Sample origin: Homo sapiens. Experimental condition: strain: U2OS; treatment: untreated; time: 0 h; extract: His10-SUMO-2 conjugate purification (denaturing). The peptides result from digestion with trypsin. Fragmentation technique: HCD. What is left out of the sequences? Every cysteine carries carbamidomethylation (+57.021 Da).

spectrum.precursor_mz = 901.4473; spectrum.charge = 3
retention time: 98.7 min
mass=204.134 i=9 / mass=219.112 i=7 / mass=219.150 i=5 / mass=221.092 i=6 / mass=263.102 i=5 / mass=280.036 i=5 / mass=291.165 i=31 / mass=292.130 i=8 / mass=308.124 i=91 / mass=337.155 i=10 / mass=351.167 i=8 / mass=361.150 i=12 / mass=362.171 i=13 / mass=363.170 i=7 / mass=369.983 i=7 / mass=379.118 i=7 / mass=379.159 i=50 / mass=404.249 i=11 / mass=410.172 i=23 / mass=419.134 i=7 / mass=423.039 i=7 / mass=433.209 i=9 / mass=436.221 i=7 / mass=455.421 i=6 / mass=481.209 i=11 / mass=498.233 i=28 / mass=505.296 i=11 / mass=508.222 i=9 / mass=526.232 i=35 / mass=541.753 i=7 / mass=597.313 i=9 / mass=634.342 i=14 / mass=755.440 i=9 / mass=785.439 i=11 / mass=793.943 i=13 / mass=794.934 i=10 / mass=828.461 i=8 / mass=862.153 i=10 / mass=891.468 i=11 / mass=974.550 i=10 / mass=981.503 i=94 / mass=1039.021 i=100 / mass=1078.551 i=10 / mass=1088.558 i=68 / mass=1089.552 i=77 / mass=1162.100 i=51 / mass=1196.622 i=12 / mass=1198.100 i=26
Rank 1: SGYAFVDYPDQNWAIRAIETLSGK at M+1, 0.90
Mods: none | Theoretical neutral mass: 2700.3184 Da | Share of listed intensity explained: 70% | Bonds covered: 12 of 23 | Protein: Insulin-like growth factor 2 mRNA-binding protein 2 (IGF2BP2, Q9Y6M1) | Position in protein: 38-61 | Neutral mass: 2701.320 Da (M+1 peak)
Explained peaks: {"y18++": 1039.021, "y17++": 981.503, "b3": 308.124, "y19++": 1088.558, "y20++": 1162.100, "b4": 379.159, "b5": 526.232, "y3": 291.165, "a5": 498.233, "y6": 634.342, "y14++": 793.943, "int. FVD": 362.171, "b4-H2O": 361.150, "y16-NH3++": 891.468, "y4": 404.249, "y5": 505.296, "y9": 974.550, "b5-H2O": 508.222, "y2": 204.134, "int. AFVD": 433.209, "a4": 351.167, "int. GYA": 292.130, "int. AF": 219.112, "int. GY": 221.092}